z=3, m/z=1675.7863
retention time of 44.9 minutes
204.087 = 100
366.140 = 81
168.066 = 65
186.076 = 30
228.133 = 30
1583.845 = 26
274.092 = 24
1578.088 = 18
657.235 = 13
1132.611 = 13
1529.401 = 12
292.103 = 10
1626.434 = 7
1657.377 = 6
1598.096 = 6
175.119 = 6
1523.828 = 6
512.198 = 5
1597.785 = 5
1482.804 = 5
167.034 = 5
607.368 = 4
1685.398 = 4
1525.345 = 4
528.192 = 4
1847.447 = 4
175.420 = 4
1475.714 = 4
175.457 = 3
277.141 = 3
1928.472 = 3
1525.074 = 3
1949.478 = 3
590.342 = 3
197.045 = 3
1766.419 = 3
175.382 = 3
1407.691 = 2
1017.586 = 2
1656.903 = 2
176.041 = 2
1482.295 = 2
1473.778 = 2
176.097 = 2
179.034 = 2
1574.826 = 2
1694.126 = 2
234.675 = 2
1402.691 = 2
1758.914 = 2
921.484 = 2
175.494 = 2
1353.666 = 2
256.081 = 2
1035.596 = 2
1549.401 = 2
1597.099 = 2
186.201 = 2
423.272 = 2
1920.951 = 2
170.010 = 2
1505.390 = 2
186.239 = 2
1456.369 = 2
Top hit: unidentified
Neutral mass: 5024.337 Da

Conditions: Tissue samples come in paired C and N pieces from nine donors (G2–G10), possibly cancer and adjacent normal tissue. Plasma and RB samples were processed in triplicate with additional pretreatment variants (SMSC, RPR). Sample details: material: serum. Peptides were generated by digestion with trypsin. Fragmentation type: HCD.